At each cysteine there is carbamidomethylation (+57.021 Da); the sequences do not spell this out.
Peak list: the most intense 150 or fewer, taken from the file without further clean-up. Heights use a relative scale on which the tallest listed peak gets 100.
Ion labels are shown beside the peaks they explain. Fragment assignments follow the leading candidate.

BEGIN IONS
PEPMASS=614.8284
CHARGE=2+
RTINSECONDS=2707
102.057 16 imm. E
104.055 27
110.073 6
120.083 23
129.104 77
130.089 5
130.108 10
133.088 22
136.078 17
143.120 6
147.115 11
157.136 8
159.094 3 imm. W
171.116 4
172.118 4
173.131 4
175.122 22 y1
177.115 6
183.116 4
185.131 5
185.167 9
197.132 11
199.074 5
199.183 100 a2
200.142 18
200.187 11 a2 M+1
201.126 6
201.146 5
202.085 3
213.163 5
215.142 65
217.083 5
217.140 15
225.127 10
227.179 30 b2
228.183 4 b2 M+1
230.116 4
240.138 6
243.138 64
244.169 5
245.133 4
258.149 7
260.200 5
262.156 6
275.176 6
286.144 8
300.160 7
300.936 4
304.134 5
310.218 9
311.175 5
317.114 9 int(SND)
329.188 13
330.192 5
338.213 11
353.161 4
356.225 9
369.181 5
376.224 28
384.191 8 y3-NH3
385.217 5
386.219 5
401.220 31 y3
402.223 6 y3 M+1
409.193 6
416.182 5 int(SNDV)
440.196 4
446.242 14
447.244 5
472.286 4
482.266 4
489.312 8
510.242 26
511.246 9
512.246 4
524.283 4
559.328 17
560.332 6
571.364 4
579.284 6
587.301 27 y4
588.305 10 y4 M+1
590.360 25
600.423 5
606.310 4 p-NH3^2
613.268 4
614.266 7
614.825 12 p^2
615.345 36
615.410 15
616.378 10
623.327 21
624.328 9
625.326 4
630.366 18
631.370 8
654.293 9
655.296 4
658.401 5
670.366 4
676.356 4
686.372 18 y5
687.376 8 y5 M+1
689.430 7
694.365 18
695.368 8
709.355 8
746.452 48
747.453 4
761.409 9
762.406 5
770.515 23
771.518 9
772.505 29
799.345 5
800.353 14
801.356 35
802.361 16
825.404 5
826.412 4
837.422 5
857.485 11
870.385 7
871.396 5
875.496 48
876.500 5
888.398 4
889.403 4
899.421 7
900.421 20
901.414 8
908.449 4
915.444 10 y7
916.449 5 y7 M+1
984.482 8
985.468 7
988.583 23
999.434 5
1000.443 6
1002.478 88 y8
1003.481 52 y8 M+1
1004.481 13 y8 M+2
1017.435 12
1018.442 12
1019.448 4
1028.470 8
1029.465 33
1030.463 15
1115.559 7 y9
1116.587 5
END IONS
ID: IISNDVWPER
Match confidence: 99%
Modifications: none
Calculated monoisotopic mass: 1227.6248 Da
Precursor mass error: +14.2 ppm
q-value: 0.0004
Measured neutral mass: 1227.642 Da
Residues the ladder does not order: N4-D5, P8-E9
Probable co-eluting peptide: SAGHSVDFSEMALTM(ox)SR [z=3] - y2 262.156, b4 353.161, y3 409.193, b5 440.196, y4 510.242, y5 623.327, b7 654.293, y6 694.365, y7 825.404, b9 888.398

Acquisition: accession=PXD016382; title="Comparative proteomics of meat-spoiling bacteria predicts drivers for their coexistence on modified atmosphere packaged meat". Conditions of this sample: material: bacterial cells; medium: meat simulation medium; time: exponential growth phase. Digestion: trypsin. Instrument used: Q Exactive HF-X. Fragmentation used: HCD.